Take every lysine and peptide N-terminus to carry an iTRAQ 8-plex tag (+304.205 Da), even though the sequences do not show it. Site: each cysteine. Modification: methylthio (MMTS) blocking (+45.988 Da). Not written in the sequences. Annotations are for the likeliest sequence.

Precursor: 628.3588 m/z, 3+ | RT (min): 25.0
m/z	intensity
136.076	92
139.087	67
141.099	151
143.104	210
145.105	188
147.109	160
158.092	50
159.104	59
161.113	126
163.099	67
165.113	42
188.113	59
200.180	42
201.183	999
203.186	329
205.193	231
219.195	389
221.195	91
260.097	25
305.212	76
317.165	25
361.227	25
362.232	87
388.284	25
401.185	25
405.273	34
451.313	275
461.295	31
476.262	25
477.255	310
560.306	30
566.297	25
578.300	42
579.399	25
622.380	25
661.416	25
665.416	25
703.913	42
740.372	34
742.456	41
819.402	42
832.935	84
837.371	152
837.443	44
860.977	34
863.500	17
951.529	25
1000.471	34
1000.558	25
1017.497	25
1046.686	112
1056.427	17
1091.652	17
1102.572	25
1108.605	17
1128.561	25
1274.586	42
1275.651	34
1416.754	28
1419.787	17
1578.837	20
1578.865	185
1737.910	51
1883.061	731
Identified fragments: y(1) +K at 451.313, y(3) +YK at 1046.686, y(7)++ at 703.913, b(1) +G at 362.232, b(2) +D at 477.255, b(3) +T at 578.300, b(6) +SGD at 837.371, b(7) +Y at 1000.471, b(3)-H2O at 560.306, parent at 1883.061, imm(Y) at 136.076, tag ion at 305.212
Call: GDTSGDYKK
Confidence in the match: very strong
PTMs: only the fixed ones
Formula: C61[13C]21H135N20[15N]3O26
Precursor mass error: -1.0 ppm
Neutral mass: 1882.055 Da

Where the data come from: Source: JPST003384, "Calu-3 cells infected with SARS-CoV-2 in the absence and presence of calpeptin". The sample material stems from Homo sapiens. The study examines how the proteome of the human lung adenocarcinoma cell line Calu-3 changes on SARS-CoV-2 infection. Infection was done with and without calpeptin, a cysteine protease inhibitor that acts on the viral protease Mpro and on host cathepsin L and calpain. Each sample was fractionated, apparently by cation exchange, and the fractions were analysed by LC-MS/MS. Conditions of this sample: strain: Calu-3; material: cells. The sample was digested using trypsin. Analysis was carried out on TripleTOF 5600.